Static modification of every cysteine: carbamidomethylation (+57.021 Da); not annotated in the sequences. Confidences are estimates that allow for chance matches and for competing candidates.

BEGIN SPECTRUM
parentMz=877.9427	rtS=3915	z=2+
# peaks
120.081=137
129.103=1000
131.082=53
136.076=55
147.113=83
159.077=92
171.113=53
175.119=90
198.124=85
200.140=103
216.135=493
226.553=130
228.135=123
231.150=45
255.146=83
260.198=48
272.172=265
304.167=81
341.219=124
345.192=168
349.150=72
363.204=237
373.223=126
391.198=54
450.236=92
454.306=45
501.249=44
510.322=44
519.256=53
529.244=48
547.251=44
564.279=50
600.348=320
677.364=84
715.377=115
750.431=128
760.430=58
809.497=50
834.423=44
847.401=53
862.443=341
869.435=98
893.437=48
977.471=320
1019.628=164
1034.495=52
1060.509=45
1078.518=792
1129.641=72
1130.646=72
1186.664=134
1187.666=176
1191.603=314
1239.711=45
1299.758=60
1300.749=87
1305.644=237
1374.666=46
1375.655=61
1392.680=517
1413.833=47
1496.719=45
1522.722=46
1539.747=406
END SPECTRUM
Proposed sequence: SKFSNLTDFDNLTPR (almost certain, 99%)
Molecular formula: C77H119N21O26 | Calculated mass: 1753.8635 Da | Share of listed intensity explained: 65% | From protein: ATP-dependent protease ATPase subunit HslU (hslU, H9UA01) | Protein positions: 2-16 | Species: Fervidobacterium pennivorans
Annotated peaks:
immonium F 120.081
y1 175.119
b2-H2O 198.124
internal NL-CO 200.140
b2 216.135
internal NL 228.135
y2-NH3 255.146
y2 272.172
b3-H2O 345.192
internal FSN 349.150
b3 363.204
y3 373.223
b4 450.236
b5-NH3 547.251
b5 564.279
y5 600.348
b6 677.364
y6 715.377
y14++ 834.423
y7 862.443
precursor-NH3++ 869.435
b8 893.437
y8 977.471
y9-H2O 1060.509
y9 1078.518
y10 1191.603
y11 1305.644
y12-H2O 1374.666
y12-NH3 1375.655
y12 1392.680
y13-NH3 1522.722
y13 1539.747

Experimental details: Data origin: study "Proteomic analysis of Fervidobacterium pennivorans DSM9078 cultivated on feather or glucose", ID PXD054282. Source species: Fervidobacterium pennivorans DSM 9078. Sample details: strain: DSM 9078; genome: CP003260. The protease here was trypsin. Instrument used: Orbitrap Exploris 480.